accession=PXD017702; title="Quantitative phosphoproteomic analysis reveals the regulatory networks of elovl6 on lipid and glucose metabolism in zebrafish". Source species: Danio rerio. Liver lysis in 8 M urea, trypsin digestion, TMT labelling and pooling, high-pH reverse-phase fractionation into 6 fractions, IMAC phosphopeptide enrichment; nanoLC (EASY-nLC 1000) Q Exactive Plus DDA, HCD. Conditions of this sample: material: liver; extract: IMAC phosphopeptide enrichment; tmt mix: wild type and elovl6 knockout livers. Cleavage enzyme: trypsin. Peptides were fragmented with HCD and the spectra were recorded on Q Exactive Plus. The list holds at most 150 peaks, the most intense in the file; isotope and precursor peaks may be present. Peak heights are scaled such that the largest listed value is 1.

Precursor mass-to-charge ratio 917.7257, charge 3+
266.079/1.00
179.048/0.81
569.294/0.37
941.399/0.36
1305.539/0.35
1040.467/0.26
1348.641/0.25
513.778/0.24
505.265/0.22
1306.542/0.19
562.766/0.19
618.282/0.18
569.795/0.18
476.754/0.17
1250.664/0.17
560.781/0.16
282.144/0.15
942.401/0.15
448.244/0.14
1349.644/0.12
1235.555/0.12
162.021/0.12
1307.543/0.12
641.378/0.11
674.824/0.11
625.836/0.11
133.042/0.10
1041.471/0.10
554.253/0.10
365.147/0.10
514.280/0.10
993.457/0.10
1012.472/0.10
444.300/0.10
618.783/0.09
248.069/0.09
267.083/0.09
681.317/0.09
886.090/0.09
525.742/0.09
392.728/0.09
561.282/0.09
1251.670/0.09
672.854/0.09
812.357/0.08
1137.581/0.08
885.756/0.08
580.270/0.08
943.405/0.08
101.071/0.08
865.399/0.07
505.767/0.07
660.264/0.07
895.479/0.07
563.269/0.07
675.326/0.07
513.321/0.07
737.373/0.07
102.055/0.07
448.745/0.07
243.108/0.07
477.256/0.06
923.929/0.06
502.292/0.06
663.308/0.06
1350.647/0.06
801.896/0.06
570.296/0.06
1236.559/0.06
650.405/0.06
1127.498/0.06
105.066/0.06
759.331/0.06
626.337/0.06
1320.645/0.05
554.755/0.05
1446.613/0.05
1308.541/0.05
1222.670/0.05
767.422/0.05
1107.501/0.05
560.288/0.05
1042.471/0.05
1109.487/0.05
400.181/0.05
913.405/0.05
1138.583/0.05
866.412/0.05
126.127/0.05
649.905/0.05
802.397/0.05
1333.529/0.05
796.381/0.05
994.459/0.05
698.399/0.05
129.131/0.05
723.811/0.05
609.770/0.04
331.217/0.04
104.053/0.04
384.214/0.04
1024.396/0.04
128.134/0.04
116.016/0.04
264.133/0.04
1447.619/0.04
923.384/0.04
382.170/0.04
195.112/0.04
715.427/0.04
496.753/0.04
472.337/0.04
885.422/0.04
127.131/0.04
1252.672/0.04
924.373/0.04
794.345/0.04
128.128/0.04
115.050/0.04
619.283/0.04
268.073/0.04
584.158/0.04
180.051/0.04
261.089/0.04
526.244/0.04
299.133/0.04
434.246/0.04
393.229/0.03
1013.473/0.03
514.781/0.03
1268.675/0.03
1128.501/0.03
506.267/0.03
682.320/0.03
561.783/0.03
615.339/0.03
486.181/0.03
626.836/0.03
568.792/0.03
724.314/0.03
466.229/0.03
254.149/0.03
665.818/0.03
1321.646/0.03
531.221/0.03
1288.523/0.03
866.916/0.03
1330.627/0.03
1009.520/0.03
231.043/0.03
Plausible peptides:
1) [TMT6plex]-TLS[Phospho]QGS[Phospho]QGGQLPPSPSNTMEVSC[Carbamidomethyl], probability 99%
Molecular formula: C103[13C]4H178N29[15N]O46P2S2 | Share of listed intensity explained: 41% | Bonds covered: 9 of 22 | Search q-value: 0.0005 | From protein: Protein NDRG2 (ndrg2, Q5PR98) | Protein positions: 346-368 | Organism: Danio rerio
Matched peaks: 266.079 -> y2, 179.048 -> y1, 1305.539 -> y12, 1348.641 -> b11-H3PO4, 1306.542 -> y12 isotope, 282.144 -> internal PPS, 1349.644 -> b11-H3PO4 isotope, 1235.555 -> b10-H3PO4, 1307.543 -> y12 2nd isotope, 641.378 -> b4-H3PO4, 133.042 -> C(cam) immonium, 365.147 -> y3, 993.457 -> b7-H3PO4, 444.300 -> b2, 248.069 -> y2-H2O, 267.083 -> y2 isotope, 580.270 -> internal PPSPSN, 101.071 -> Q immonium, 865.399 -> b6-H3PO4, 660.264 -> internal PSNTME, 513.321 -> b3-H3PO4, 102.055 -> E immonium, 243.108 -> internal QGG, 1350.647 -> b11-H3PO4 2nd isotope, 1236.559 -> b10-H3PO4 isotope, 1446.613 -> b11, 1308.541 -> y12 3rd isotope, 1107.501 -> b9-H3PO4, 400.181 -> internal PSNT, 126.127 -> reporter ion, 1333.529 -> b10, 796.381 -> b5, 994.459 -> b7-H3PO4 isotope, 698.399 -> b5-H3PO4, 129.131 -> reporter ion, 331.217 -> b1, 104.053 -> M immonium, 1024.396 -> y9, 128.134 -> reporter ion, 264.133 -> internal PPS-H2O, 1447.619 -> b11 isotope, 127.131 -> reporter ion, 128.128 -> reporter ion, 180.051 -> y1 isotope, 299.133 -> internal PSN, 466.229 -> internal PPSPS, 531.221 -> internal PSNTM, 1288.523 -> y12-NH3